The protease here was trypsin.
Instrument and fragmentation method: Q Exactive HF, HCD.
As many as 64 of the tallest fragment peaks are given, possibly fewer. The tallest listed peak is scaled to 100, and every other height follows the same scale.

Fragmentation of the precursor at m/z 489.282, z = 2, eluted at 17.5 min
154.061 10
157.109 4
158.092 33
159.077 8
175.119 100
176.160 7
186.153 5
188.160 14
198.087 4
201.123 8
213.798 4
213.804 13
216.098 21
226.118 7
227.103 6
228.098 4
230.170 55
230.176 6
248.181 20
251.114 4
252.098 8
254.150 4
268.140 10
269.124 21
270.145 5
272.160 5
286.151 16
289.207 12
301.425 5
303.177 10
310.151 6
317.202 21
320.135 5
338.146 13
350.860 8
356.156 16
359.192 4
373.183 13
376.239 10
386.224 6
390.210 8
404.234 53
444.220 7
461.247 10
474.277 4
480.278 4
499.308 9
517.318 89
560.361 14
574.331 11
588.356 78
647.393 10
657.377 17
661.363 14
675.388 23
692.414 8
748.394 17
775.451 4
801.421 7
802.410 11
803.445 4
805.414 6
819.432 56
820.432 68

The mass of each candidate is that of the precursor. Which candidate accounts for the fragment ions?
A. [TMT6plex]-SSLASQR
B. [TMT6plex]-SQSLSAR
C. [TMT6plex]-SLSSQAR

A, [TMT6plex]-SSLASQR. How many b and y ions match? 12 for A, 4 for B and 6 for C.

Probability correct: 99%
Assigned peaks: y1-H2O+ 157.109; y1-NH3+ 158.092; AS internal 159.077; y1+ 175.119; SQ-H2O internal 198.087; SL internal 201.123; SQ internal 216.098; intact tag 230.170; SLA-H2O internal 254.150; SLA internal 272.160; y2-NH3+ 286.151; a1+ 289.207; y2+ 303.177; b1+ 317.202; SLAS internal 359.192; y3-NH3+ 373.183; a2+ 376.239; b2-H2O+ 386.224; y3+ 390.210; b2+ 404.234; y4-NH3+ 444.220; y4+ 461.247; prec-H2O++ 480.278; b3-H2O+ 499.308; b3+ 517.318; a4+ 560.361; y5+ 574.331; b4+ 588.356; a5+ 647.393; b5-H2O+ 657.377; y6+ 661.363; b5+ 675.388; a6+ 775.451; b6+ 803.445